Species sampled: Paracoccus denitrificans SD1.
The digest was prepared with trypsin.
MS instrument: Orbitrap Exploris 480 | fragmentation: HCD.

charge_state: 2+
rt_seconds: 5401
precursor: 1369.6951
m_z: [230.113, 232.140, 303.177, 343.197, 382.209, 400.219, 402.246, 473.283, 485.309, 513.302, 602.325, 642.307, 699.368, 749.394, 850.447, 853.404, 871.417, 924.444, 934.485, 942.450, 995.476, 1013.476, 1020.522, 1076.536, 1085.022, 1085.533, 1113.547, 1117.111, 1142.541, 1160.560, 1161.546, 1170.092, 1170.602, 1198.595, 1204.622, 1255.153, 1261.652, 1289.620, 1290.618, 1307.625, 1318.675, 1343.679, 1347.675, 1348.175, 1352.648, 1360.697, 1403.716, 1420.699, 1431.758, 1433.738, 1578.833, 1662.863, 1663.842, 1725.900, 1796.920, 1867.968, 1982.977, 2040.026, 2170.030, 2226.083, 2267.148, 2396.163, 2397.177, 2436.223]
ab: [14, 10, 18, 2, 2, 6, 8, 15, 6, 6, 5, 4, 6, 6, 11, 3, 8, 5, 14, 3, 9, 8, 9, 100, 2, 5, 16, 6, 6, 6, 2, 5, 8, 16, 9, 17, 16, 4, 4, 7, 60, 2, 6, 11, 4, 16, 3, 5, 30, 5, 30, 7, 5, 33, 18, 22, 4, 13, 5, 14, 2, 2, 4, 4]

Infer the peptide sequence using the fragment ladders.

Converting the precursor at m/z 1369.6951 (2+) to neutral mass gives 2737.376 Da.

y ladder as read from the C-terminus, with water plus a proton (19.018) as the base:
y2 232.140: +213.122 = tentatively G + R, or N + V, order unknown
y3 303.177: +71.037 = A
y4 402.246: +99.069 = V
y5 473.283: +71.037 = A
y6 602.325: +129.042 = E
y7 749.394: +147.069 = F
y8 850.447: +101.053 = T
y10 1076.536: +226.089 = tentatively E + P, order unknown
y11 1204.622: +128.086 = K
y12 1261.652: +57.030 = G
y13 1318.675: +57.023 = G
y14 1431.758: +113.083 = L/I
y15 1578.833: +147.075 = F
y16 1725.900: +147.067 = F
y17 1796.920: +71.020 = A
y18 1867.968: +71.048 = A
y19 1982.977: +115.009 = D
y? 2396.163: +413.186 = unidentified residues
The whole peptide (MH+) lies 342.22 above the last y ion, matching unidentified residues

b ladder as read from the N-terminus, with a proton (1.007) as the base:
b2 230.113: +229.106 = tentatively Q + T, order unknown
b3 343.197: +113.084 = L/I
b4 400.219: +57.022 = G
b5 513.302: +113.083 = L/I
b? 699.368: +186.066 = tentatively W, or A + D, or E + G, order unknown
b? 871.417: +172.049 = tentatively D + G, order unknown
b? 942.450: +71.033 = A
b? 1013.476: +71.026 = A
b? 1160.560: +147.084 = F
b? 1307.625: +147.065 = F
b? 1420.699: +113.074 = L/I

Between the cleavages of b 699.368 and y 1982.977, by the precursor mass: 57.05 = G

These singly charged ions give only part of the sequence: <229.106>LGL<186.066>GDAAFFLGGK<226.089>TFEAVA<213.122>. I and L are not distinguished.

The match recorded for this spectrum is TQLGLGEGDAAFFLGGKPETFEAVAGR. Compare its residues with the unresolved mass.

229.106 = TQ (calculated 229.106)
186.066 = GE (calculated 186.064)
226.089 = PE (calculated 226.095)
213.122 = GR (calculated 213.123)
The whole peptide comes to 2737.371 Da, against 2737.376 measured.

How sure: 99%
Fragment assignments:
mz,ion
230.11,b2
232.14,y2
303.18,y3
343.20,b3
382.21,b4-H2O
400.22,b4
402.25,y4
473.28,y5
485.31,a5
513.30,b5
602.33,y6
699.37,b7
749.39,y7
850.45,y8
853.40,b9-H2O
871.42,b9
924.44,b10-H2O
934.49,y18^2+
942.45,b10
995.48,b11-H2O
1013.48,b11
1020.52,y20^2+
1076.54,y10
1085.02,y21^2+
1085.53,y21^2+ 13C
1113.55,y22^2+
1142.54,b12-H2O
1160.56,b12
1170.09,y23^2+
1170.60,y23^2+ 13C
1198.60,y24^2+
1204.62,y11
1255.15,y25^2+
1261.65,y12
1289.62,b13-H2O
1290.62,b13-NH3
1307.63,b13
1318.68,y13
1360.70,parent-H2O^2+
1420.70,b14
1431.76,y14
1578.83,y15
1662.86,b17
1725.90,y16
1796.92,y17
1867.97,y18
1982.98,y19
2040.03,y20
2226.08,y22
2396.16,y24
2397.18,y24 13C
2436.22,b24